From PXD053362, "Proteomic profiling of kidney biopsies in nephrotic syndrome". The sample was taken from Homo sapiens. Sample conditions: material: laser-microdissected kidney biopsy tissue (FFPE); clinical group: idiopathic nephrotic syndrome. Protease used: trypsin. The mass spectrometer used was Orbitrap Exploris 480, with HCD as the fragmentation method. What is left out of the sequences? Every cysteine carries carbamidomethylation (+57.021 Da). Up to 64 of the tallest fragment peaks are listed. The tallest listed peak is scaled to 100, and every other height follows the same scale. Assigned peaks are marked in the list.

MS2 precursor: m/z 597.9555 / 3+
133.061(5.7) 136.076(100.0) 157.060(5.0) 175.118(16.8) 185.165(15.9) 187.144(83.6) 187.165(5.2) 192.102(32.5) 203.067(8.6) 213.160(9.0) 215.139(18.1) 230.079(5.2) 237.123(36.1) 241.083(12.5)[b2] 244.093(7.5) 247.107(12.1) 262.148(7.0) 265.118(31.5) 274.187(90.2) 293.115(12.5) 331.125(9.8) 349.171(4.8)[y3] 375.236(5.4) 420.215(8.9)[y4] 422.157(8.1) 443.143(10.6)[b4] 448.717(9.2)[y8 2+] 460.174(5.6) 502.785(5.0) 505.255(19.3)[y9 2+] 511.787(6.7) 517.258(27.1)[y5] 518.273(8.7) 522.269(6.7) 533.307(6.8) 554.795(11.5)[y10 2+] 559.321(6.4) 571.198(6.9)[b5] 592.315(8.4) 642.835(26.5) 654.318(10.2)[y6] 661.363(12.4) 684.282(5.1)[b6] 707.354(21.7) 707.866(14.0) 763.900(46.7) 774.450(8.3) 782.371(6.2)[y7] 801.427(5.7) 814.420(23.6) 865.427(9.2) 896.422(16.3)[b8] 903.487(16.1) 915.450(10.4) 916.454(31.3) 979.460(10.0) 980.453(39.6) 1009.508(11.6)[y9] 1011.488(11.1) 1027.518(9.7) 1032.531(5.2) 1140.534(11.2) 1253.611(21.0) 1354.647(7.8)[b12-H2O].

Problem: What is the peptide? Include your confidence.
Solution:
* [Gln->pyro-Glu]-QESDQLVLNQHPASDK	very strong, 99%

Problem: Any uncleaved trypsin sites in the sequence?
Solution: There are none.

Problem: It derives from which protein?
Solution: Desmoplakin (DSP, P15924), residues 331 to 346.